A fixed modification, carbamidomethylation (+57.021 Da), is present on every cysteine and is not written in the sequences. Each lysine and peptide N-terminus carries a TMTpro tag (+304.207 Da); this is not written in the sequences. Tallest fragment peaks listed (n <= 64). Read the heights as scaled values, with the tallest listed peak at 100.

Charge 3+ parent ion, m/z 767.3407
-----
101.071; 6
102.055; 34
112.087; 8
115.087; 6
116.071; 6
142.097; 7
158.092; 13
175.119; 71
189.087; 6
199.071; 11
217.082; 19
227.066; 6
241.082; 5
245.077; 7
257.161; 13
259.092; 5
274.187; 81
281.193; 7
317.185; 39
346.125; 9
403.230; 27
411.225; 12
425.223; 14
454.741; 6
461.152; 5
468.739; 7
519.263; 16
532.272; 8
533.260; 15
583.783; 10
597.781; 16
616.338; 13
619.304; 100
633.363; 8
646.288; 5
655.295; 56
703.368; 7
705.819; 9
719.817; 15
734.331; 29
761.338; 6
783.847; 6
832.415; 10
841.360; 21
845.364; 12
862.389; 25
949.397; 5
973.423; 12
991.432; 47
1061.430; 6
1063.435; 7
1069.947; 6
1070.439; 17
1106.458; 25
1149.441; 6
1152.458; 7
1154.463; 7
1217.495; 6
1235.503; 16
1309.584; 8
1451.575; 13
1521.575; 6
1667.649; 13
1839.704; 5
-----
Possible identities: {"RGDSESEEDEQDSEEVR": "99%"}
Mods: only the fixed ones
Chemical formula: C83[13C]7H143N25[15N]2O43
Theoretical neutral mass: 2299.0009 Da
Intensity explained: 86%
Cleavages seen: 14 of 16
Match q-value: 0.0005
From protein: Splicing factor C9orf78 (C9orf78, Q9NZ63)
Location: 12-28
Residues whose order the peaks leave open: G2-D3, S4-E5
Fragment annotation: y1 = 175.12, y2 = 274.19, y3 = 403.23, y4 = 532.27, y5 = 619.30, y6 = 734.33, y7 = 862.39, y8 = 991.43, y9 = 1106.46, y10 = 1235.50, y12 = 1451.58, y14 = 1667.65, y16 = 1839.70, b3 = 633.36, b3^2+ = 317.19, b5^2+ = 425.22, b6^2+ = 468.74, b7^2+ = 533.26, b8^2+ = 597.78, b9 = 1309.58, b9^2+ = 655.30, b10^2+ = 719.82, b11^2+ = 783.85, b12^2+ = 841.36, b14^2+ = 949.40, y1-17 = 158.09, y2-17 = 257.16, y7-17 = 845.36, y8-18 = 973.42, y10-18 = 1217.50, b3-17 = 616.34, b4-17 = 703.37, b5-17 = 832.42, b9-18^2+ = 646.29, precursor-18^3+ = 761.34, int(SE-28) = 189.09, int(SE-18) = 199.07, int(SE) = 217.08, int(ED-18) = 227.07, int(EE-18) = 241.08, int(ED) = 245.08, int(EE) = 259.09, int(ESE) = 346.13, int(SEED) = 461.15, imm Q = 101.07, imm E = 102.06, imm R-17 = 112.09

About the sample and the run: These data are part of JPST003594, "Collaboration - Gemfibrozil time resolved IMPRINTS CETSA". The sample comes from Homo sapiens. Sample details: strain: PC3; fraction: 8. Enzyme: trypsin. Peptides were fragmented with HCD and the spectra were recorded on Q Exactive.